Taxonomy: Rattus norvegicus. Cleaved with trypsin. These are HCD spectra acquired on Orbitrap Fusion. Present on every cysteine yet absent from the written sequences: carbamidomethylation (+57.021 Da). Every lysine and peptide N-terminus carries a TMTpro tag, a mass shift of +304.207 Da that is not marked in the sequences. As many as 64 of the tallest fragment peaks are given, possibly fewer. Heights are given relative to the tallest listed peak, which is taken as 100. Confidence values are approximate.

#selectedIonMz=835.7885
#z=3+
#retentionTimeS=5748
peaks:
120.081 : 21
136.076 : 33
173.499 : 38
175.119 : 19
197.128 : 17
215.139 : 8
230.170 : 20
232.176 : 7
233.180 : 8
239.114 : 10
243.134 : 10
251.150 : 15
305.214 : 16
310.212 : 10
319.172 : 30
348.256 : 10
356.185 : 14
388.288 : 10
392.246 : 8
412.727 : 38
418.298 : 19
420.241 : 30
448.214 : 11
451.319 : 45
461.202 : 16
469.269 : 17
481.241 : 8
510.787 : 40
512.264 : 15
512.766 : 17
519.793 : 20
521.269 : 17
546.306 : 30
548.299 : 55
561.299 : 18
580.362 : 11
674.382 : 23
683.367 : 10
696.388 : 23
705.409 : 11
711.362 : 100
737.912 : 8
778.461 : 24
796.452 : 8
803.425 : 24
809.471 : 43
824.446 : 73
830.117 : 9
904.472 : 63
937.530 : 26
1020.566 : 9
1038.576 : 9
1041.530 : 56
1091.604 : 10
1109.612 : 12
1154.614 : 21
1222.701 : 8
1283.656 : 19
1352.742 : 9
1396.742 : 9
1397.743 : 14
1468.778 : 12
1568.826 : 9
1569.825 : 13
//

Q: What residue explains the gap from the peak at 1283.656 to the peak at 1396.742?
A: A residue mass of 113.084, that of leucine or isoleucine (L/I), matches the observed gap of 113.086.

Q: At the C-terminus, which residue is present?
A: R, that is, arginine.

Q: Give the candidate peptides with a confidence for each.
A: {"DQYLLTALELHTELLESGR": "high"}

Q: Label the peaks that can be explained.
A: 175.119: y1; 319.172: y3; 448.214: y4; 561.299: y5; 674.382: y6; 803.425: y7; 904.472: y8; 1041.530: y9; 521.269: y9^2; 1154.614: y10; 1283.656: y11; 1396.742: y12; 1568.826: y14; 420.241: b1; 548.299: b2; 711.362: b3; 824.446: b4; 937.530: b5; 1038.576: b6; 1109.612: b7; 1222.701: b8; 512.264: y9-18^2; 1020.566: b6-18; 1091.604: b7-18; 392.246: a1; 683.367: a3; 796.452: a4; 830.117: prec-17^3; 197.128: internal-LT-18; 215.139: internal-LT; 239.114: internal-HT; 243.134: internal-LE; 251.150: internal-LH; 481.241: internal-ELHT; 136.076: immonium Y; 305.214: cleaved tag; 512.766: y9-18^2 13C; 1397.743: y12 13C; 1569.825: y14 13C

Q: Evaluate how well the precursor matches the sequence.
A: Using the theoretical m/z of 835.7888, one obtains an error of -0.4 ppm.

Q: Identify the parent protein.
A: RAB11-binding protein RELCH (Relch, A0A8I5ZRA1), residues 104 to 122.

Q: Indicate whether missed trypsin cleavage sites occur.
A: None.